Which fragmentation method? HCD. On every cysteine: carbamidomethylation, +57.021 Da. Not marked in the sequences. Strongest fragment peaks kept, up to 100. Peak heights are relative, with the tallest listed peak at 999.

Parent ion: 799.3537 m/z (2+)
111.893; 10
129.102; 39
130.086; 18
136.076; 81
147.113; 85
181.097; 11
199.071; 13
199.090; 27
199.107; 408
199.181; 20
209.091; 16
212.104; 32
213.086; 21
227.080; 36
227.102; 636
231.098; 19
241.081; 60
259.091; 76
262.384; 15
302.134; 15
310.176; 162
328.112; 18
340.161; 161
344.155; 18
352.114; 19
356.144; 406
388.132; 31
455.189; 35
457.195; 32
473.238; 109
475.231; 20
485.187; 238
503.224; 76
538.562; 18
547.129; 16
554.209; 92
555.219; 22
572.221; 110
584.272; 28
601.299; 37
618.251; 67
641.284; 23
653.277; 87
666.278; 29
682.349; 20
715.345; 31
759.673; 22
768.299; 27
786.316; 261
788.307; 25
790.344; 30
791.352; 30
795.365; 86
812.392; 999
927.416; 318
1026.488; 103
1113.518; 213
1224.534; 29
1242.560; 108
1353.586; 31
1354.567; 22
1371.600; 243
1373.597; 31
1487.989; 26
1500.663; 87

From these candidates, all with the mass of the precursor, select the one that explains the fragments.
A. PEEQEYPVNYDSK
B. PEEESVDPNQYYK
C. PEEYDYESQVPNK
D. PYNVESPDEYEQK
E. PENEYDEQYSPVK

Answer: B
Ion matches (b and y): 6 for A, 17 for B, 6 for C, 2 for D and 4 for E.

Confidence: firm, 99%
What each peak is:
ion	m/z
y6	812.39
b2	227.10
a2	199.11
b3	356.14
y7	927.42
b7	786.32
y11	1371.60
b4	485.19
y9	1113.52
y2	310.18
int. PNQ	340.16
b5	572.22
y3	473.24
y10	1242.56
y8	1026.49
b5-H2O	554.21
b6-H2O	653.28
y12	1500.66
y6-NH3	795.37
y1	147.11
imm Y	136.08
int. EE	259.09
int. PNQY	503.22
int. EE-H2O	241.08
y1-H2O	129.10
y4	601.30
int. QYY	455.19
a4	457.20
int. PN	212.10
y5	715.35
y11-H2O	1353.59
int. EEE	388.13
precursor-H2O²⁺	790.34
y4-NH3	584.27
b7-H2O	768.30
y11-NH3	1354.57
int. DP	213.09
int. EE-CO	231.10
y1-NH3	130.09
b2-H2O	209.09
int. SVD	302.13